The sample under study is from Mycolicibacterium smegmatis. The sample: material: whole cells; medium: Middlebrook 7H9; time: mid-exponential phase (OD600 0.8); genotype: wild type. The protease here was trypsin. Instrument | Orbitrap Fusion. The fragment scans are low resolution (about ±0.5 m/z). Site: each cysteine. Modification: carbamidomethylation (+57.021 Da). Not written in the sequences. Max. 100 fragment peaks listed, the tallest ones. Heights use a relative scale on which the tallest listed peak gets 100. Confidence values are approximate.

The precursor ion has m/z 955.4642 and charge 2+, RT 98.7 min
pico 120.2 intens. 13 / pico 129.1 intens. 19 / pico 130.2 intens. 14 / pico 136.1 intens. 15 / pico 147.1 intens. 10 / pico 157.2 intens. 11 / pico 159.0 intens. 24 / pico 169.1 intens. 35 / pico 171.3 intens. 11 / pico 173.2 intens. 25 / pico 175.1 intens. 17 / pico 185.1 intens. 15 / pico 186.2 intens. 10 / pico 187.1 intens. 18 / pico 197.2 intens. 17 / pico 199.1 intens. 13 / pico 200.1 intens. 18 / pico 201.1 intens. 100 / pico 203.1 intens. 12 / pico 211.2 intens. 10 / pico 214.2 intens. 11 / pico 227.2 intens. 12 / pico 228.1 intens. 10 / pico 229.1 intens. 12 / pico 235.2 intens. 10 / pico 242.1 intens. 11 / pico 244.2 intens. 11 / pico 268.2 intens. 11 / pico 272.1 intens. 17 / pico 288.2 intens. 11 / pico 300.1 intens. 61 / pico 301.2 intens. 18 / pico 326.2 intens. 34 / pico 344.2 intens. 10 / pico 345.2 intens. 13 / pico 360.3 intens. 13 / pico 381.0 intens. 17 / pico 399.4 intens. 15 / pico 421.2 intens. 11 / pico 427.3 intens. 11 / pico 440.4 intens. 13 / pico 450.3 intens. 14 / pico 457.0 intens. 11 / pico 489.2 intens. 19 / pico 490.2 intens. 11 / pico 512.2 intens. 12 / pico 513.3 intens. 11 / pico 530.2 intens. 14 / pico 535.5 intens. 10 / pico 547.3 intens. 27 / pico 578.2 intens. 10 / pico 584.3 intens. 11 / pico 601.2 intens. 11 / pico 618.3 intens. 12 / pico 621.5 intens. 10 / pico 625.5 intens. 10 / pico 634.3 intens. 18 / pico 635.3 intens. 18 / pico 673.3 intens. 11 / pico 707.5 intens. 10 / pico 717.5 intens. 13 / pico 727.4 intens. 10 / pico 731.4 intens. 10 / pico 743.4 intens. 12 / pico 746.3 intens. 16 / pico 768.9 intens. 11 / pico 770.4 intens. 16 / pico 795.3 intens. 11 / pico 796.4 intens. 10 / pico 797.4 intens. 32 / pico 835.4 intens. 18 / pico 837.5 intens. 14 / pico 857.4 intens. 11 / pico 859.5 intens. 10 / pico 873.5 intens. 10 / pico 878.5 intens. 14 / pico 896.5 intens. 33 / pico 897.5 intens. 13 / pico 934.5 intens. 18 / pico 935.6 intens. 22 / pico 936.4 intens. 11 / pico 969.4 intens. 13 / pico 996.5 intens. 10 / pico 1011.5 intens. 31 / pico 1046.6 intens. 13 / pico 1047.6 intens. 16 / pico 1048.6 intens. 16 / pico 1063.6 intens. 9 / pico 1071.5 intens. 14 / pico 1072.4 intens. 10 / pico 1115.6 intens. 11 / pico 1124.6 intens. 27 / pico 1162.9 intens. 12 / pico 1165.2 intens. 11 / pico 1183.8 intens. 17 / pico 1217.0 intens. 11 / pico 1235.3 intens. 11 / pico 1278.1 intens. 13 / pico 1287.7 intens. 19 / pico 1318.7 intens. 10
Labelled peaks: 147.1: y1, 360.3: y4, 578.2: y6, 635.3: y7, 934.5: y10, 1047.6: y11, 201.1: b2, 300.1: b3, 129.1: y1-H2O, 200.1: y2-H2O, 618.3: y7-NH3, 272.1: a3 or y3-NH3, 835.4: y9 or a8
Candidate sequences:
- AEVVSFDDLVEAGSMAAAK | confident
Modifications: none; Chemical formula: C82H132N20O30S; Theoretical neutral mass: 1908.9139 Da; Precursor mass error: -0.0 ppm; Explained intensity: 21%; Source protein: Ribosome-binding ATPase YchF (ychF, A0R2T0); Position in protein: 317-335; Species: Mycolicibacterium smegmatis; Measured neutral mass: 1908.914 Da; Residues whose order the peaks leave open: A1-E2, V4-D8, V10-A12, S14-M15